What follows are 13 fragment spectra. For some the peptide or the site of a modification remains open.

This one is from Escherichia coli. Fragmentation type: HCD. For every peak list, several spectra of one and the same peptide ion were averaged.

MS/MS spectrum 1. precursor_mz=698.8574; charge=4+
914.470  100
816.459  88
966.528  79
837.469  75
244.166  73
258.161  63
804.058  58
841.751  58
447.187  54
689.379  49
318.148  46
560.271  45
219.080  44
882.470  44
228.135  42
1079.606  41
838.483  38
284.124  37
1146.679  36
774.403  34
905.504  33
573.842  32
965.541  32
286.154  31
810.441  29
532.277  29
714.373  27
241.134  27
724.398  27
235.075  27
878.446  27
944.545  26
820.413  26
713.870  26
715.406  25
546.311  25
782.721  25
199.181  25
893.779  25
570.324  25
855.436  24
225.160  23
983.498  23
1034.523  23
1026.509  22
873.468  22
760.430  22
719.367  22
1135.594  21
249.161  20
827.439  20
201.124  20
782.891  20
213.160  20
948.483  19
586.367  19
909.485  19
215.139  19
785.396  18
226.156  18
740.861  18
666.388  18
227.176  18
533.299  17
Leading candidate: LGVLGDWSHPYLTM[+15.9949]DFKTEANIIR 0.99
Peak assignments: 258.16 (y_4++) | 546.31 (y_9++) | 586.37 (y_5) | 715.41 (y_6) | 719.37 (y_12-NH3++) | 804.06 (y_20+++) | 816.46 (y_7) | 841.75 (y_21+++) | 882.47 (y_15-CH4SO++) | 893.78 (y_23+++) | 914.47 (y_15++) | 944.55 (y_8) | 1026.51 (y_17++)

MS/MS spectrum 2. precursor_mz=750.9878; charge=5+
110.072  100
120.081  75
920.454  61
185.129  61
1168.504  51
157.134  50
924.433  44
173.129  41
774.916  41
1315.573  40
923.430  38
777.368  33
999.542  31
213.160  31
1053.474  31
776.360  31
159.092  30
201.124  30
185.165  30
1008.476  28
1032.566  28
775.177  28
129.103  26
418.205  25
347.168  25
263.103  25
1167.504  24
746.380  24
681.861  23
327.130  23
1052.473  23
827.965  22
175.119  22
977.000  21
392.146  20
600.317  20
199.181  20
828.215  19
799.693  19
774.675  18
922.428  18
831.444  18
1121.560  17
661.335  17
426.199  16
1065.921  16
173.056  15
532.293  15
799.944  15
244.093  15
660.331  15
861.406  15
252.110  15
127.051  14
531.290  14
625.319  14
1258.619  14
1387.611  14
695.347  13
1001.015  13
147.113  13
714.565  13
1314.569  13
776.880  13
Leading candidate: LAHQERPTAGSTLWLHLPENQLHLFDGETGQRV 0.90
Peak assignments: 110.07 (imm(H)) | 120.08 (imm(F)) | 157.13 (a_2) | 159.09 (imm(W)) | 185.13 (b_2) | 600.32 (b_16+++) | 625.32 (b_12++) | 681.86 (b_13++) | 746.38 (y_7) | 831.44 (b_15++) | 861.41 (y_8) | 920.45 (y_16++) | 977.00 (y_17++) | 1008.48 (y_9) | 1121.56 (y_10) | 1258.62 (y_11)

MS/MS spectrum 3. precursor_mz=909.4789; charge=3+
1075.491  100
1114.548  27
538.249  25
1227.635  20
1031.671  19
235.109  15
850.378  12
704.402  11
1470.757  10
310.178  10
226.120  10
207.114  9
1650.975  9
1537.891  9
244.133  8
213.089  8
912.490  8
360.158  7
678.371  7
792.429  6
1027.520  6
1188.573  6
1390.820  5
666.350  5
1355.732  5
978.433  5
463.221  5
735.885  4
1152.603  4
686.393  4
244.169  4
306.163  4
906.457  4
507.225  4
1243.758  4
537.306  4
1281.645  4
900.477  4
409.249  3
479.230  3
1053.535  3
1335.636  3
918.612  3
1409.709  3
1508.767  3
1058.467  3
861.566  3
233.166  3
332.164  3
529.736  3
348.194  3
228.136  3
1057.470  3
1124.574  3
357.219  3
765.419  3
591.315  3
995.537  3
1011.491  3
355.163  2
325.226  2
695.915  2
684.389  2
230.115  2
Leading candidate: KPVPVLN[+0.9840]IGLPDFFIPQGTQEEMR 0.90
Peak assignments: 306.16 (y_2) | 325.23 (b_3) | 360.16 (internal-PDF) | 507.23 (internal-PDFF) | 529.74 (y_9-NH3++) | 538.25 (y_9++) | 850.38 (y_7) | 978.43 (y_8) | 1057.47 (y_9-H2O) | 1058.47 (y_9-NH3) | 1075.49 (y_9) | 1188.57 (y_10) | 1335.64 (y_11)

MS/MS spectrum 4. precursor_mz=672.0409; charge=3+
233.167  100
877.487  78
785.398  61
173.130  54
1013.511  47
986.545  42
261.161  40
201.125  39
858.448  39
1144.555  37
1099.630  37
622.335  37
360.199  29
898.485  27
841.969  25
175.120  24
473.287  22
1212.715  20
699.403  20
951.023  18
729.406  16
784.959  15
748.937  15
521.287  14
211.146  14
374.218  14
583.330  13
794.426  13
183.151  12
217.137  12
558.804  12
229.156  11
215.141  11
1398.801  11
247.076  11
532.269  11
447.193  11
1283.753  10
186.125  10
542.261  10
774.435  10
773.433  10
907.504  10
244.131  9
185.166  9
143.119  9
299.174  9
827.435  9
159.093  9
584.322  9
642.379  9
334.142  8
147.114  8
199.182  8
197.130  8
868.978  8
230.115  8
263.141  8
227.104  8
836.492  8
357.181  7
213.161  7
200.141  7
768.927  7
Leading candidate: LFADAVNALLKEQNLQAR 0.99
Peak assignments: 175.12 (y_1) | 233.17 (a_2) | 261.16 (b_2) | 299.17 (internal-NAL) | 334.14 (internal-FAD) | 357.18 (internal-ADAV) | 374.22 (y_3) | 584.32 (y_5-NH3) | 642.38 (y_11++) | 699.40 (y_12++) | 729.41 (y_6) | 748.94 (y_13++) | 841.97 (y_15++) | 858.45 (y_7) | 868.98 (y_16-NH3++) | 877.49 (y_16++) | 951.02 (y_17++) | 986.55 (y_8) | 1099.63 (y_9) | 1212.72 (y_10) | 1283.75 (y_11)

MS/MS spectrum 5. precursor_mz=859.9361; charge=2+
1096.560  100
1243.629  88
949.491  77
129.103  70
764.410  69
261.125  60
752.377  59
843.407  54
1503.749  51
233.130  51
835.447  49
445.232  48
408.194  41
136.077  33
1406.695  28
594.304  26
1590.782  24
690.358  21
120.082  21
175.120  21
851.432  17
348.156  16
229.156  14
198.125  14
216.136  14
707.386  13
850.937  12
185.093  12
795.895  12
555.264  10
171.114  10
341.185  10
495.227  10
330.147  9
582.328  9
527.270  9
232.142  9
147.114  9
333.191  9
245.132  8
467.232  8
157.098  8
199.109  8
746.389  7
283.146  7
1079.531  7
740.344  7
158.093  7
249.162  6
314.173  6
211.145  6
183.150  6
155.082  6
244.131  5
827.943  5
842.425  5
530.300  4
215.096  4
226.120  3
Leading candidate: KSPYFFNAGLFNTGR 0.99
Peak assignments: 120.08 (imm(F)) | 136.08 (imm(Y)) | 157.10 (internal-SP-CO) | 158.09 (y_1-NH3) | 171.11 (internal-GL) | 175.12 (y_1) | 185.09 (internal-SP) | 198.13 (b_2-H2O) | 199.11 (b_2-NH3) | 216.14 (b_2) | 232.14 (y_2) | 233.13 (internal-PY-CO) | 261.13 (internal-PY) | 330.15 (internal-SPY-H2O) | 333.19 (y_3) | 348.16 (internal-SPY) | 408.19 (internal-PYF) | 495.23 (internal-SPYF) | 555.26 (internal-PYFF) | 594.30 (y_5) | 690.36 (y_6-NH3) | 707.39 (y_6) | 740.34 (internal-PYFFNA) | 752.38 (y_13++) | 764.41 (y_7) | 795.90 (y_14++) | 835.45 (y_8) | 850.94 (p-H2O++) | 851.43 (p-NH3++) | 949.49 (y_9) | 1079.53 (y_10-NH3) | 1096.56 (y_10) | 1243.63 (y_11) | 1406.70 (y_12) | 1503.75 (y_13) | 1590.78 (y_14)

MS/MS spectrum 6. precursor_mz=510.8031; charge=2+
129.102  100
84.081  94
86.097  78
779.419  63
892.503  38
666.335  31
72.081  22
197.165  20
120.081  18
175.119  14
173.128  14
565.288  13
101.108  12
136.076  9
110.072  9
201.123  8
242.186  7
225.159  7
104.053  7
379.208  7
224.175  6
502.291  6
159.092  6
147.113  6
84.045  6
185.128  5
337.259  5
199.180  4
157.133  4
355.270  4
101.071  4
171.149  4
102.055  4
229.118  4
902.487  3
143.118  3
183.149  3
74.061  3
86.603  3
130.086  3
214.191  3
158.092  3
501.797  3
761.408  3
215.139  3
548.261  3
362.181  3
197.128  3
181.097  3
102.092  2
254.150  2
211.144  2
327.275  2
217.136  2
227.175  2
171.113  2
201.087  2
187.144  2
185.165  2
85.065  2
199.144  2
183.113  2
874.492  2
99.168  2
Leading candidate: KLLTWGFR 0.99
Peak assignments: 74.06 (imm(T)) | 84.08 (imm(K-NH3)) | 86.10 (imm(L/I)) | 101.11 (a_1) | 120.08 (imm(F)) | 158.09 (y_1-NH3) | 159.09 (imm(W)) | 175.12 (y_1) | 187.14 (internal-LT-CO) | 197.13 (internal-LT-H2O) | 199.18 (internal-LL-CO) | 214.19 (a_2) | 215.14 (internal-LT) | 224.18 (b_2-H2O) | 225.16 (b_2-NH3) | 227.18 (internal-LL) | 242.19 (b_2) | 327.28 (a_3) | 337.26 (b_3-H2O) | 355.27 (b_3) | 362.18 (y_3-NH3) | 379.21 (y_3) | 501.80 (p-H2O++) | 502.29 (p-NH3++) | 548.26 (y_4-NH3) | 565.29 (y_4) | 666.34 (y_5) | 761.41 (y_6-H2O) | 779.42 (y_6) | 874.49 (y_7-H2O) | 892.50 (y_7)

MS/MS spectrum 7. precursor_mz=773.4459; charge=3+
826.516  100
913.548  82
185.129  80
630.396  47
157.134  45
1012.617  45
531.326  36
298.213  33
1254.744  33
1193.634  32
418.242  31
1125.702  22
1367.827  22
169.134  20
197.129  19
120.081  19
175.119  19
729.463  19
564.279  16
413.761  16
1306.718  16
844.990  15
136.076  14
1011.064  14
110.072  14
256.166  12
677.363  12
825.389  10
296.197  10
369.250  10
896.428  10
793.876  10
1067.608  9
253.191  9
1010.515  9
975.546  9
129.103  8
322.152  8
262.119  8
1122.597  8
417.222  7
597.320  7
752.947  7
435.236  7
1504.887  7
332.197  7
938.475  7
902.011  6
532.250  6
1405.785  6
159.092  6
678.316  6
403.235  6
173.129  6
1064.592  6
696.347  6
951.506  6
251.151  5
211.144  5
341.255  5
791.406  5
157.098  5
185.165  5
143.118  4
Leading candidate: LALAFNPSHLEIVSPVVIGSVR 0.99
Peak assignments: 110.07 (imm(H)) | 120.08 (imm(F)) | 157.13 (a_2) | 169.13 (internal-PV-CO) | 175.12 (y_1) | 185.13 (b_2) | 197.13 (internal-PV) | 251.15 (internal-HL) | 256.17 (internal-ALA) | 262.12 (internal-FN) | 296.20 (internal-PVV) | 298.21 (b_3) | 322.15 (internal-PSH) | 332.20 (internal-LAF) | 341.26 (a_4) | 369.25 (b_4) | 403.24 (internal-ALAF) | 413.76 (y_8++) | 418.24 (y_4) | 435.24 (internal-PSHL) | 531.33 (y_5) | 564.28 (internal-PSHLE) | 597.32 (b_11++) | 630.40 (y_6) | 677.36 (internal-PSHLEI) | 729.46 (y_7) | 752.95 (y_14++) | 826.52 (y_8) | 902.01 (y_17++) | 913.55 (y_9) | 951.51 (b_9) | 975.55 (y_18++) | 1011.06 (y_19++) | 1012.62 (y_10) | 1064.59 (b_10) | 1067.61 (y_20++) | 1125.70 (y_11) | 1193.63 (b_11) | 1254.74 (y_12) | 1306.72 (b_12) | 1367.83 (y_13) | 1405.79 (b_13) | 1504.89 (y_14)

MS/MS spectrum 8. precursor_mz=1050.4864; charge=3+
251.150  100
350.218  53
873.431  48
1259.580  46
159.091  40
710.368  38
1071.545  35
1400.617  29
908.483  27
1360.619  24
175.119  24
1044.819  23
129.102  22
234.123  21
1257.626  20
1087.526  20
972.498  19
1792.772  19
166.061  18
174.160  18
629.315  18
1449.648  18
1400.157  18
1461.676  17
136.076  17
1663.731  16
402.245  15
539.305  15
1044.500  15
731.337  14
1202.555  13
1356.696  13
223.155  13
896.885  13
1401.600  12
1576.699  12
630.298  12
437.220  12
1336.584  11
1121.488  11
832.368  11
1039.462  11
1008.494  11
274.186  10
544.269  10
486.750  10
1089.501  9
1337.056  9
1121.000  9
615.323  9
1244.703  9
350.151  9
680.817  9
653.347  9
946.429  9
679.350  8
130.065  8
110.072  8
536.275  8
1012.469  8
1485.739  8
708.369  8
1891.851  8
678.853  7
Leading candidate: LHVKDDTVYWVESDTTGDDVYGN[+0.9840]HQVR 0.99
Peak assignments: 110.07 (imm(H)) | 136.08 (imm(Y)) | 159.09 (imm(W)) | 175.12 (y_1) | 223.16 (a_2) | 251.15 (b_2) | 274.19 (y_2) | 350.15 (internal-YW) | 350.22 (b_3) | 402.25 (y_3) | 536.28 (b_9++) | 539.31 (y_4) | 629.32 (b_10++) | 678.85 (b_11++) | 679.35 (b_11++ iso1) | 708.37 (b_6) | 908.48 (b_8) | 1044.82 (p-NH3+++) | 1071.55 (b_9) | 1121.49 (y_19++) | 1257.63 (b_10) | 1336.58 (y_23++) | 1356.70 (b_11) | 1400.62 (y_24++) | 1485.74 (b_12)

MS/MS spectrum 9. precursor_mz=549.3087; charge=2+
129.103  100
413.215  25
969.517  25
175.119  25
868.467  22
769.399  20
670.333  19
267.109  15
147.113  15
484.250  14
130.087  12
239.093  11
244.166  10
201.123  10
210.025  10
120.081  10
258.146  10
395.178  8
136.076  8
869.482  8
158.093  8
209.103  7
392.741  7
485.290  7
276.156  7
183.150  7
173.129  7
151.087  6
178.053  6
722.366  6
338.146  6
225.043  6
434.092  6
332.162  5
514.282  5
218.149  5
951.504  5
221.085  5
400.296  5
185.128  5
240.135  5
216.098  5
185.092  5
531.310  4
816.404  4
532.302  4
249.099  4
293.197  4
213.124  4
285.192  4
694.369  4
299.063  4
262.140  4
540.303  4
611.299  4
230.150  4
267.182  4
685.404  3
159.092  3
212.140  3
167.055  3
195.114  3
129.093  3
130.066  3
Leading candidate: KTVVWAHEK 0.99
Peak assignments: 129.10 (y_1-H2O) | 130.09 (y_1-NH3) | 147.11 (y_1) | 159.09 (imm(W)) | 212.14 (b_2-H2O) | 213.12 (b_2-NH3) | 230.15 (b_2) | 258.15 (y_2-H2O) | 276.16 (y_2) | 338.15 (internal-AHE) | 395.18 (internal-WAH) | 413.22 (y_3) | 484.25 (y_4) | 540.30 (p-H2O++) | 670.33 (y_5) | 685.40 (b_6) | 769.40 (y_6) | 868.47 (y_7) | 869.48 (y_7 iso1) | 951.50 (b_8) | 969.52 (y_8)

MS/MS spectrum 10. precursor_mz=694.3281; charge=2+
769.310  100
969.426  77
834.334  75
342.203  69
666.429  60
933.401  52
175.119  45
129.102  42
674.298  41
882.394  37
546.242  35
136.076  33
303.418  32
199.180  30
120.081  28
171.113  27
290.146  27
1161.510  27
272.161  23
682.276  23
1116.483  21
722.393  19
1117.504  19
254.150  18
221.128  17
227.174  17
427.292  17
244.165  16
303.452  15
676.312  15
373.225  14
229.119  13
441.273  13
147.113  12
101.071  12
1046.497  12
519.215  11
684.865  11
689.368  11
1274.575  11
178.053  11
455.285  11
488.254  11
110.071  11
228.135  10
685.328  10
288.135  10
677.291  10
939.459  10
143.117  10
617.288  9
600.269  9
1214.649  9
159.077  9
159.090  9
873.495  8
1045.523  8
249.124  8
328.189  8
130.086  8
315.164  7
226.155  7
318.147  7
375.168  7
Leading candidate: LGTFSISYNDDR 0.99
Peak assignments: 120.08 (imm(F)) | 136.08 (imm(Y)) | 143.12 (a_2) | 171.11 (b_2) | 175.12 (y_1) | 244.17 (a_3) | 254.15 (b_3-H2O) | 272.16 (b_3) | 290.15 (y_2) | 488.25 (b_5-H2O) | 519.22 (y_4) | 600.27 (y_10-H2O++) | 682.28 (y_5) | 685.33 (p-H2O++) | 769.31 (y_6) | 882.39 (y_7) | 969.43 (y_8) | 1274.58 (y_11)

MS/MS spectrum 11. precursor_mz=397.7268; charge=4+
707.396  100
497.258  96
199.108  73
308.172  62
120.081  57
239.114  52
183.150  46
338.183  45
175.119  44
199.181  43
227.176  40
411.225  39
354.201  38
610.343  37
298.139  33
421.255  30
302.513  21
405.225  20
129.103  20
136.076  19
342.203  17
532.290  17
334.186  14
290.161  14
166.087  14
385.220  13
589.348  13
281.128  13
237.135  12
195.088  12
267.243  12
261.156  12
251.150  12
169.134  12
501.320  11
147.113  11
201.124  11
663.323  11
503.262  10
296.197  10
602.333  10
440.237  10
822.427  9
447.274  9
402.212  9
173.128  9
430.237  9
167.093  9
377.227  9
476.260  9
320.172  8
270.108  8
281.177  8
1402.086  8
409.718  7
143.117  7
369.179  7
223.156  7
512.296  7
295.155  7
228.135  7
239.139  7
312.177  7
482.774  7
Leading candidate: LIDSIIPEPLGGAHR 0.99
Peak assignments: 175.12 (y_1) | 199.18 (a_2) | 227.18 (b_2) | 228.14 (internal-LGG) | 295.16 (y_2-NH3) | 312.18 (y_2) | 342.20 (b_3) | 354.20 (y_7++) | 409.72 (y_8-H2O++) | 411.23 (b_4-H2O) | 440.24 (y_4) | 497.26 (y_5) | 610.34 (y_6) | 707.40 (y_7)

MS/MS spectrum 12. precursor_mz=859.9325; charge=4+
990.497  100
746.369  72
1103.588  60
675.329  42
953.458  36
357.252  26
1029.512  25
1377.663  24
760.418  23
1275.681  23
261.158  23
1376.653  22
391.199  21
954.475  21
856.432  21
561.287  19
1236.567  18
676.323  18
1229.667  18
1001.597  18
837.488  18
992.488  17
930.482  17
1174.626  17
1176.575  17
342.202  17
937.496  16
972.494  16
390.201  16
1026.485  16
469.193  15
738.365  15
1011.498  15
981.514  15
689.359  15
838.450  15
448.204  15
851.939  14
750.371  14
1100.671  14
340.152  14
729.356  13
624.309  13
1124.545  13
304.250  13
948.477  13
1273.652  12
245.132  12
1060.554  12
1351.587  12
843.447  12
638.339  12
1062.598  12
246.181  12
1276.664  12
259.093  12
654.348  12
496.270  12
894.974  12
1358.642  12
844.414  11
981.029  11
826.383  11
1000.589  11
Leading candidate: LDIATGETVEFAEVLM[+15.9949]IAN[+0.9840]GEEVKIGVPFVDGG 0.60
Peak assignments: 342.20 (b_3) | 496.27 (b_5-H2O) | 729.36 (y_8-H2O) | 750.37 (y_15-H2O++) | 972.49 (y_19-H2O++) | 981.51 (y_19++) | 1011.50 (b_10-H2O) | 1029.51 (b_10) | 1176.58 (b_11) | 1358.64 (b_13-H2O) | 1376.65 (b_13) | 1377.66 (b_13 iso1)

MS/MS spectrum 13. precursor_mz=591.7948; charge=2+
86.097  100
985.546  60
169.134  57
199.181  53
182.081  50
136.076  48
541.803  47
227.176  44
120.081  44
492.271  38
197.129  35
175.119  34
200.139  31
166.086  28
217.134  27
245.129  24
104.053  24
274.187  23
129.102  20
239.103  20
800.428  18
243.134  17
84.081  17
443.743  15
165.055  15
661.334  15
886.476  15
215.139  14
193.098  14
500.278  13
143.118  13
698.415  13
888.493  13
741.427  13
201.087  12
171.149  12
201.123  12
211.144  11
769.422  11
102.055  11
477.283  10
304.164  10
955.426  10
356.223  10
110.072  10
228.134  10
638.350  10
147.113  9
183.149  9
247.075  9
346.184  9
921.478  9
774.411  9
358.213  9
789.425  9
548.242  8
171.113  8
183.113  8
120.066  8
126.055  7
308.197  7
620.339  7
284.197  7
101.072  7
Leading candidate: KTNLAGLMDGY 0.90
Peak assignments: 84.08 (imm(K-NH3)) | 86.10 (imm(L/I)) | 104.05 (imm(M)) | 136.08 (imm(Y)) | 182.08 (y_1) | 239.10 (y_2) | 492.27 (b_10-H2O++) | 698.42 (b_7)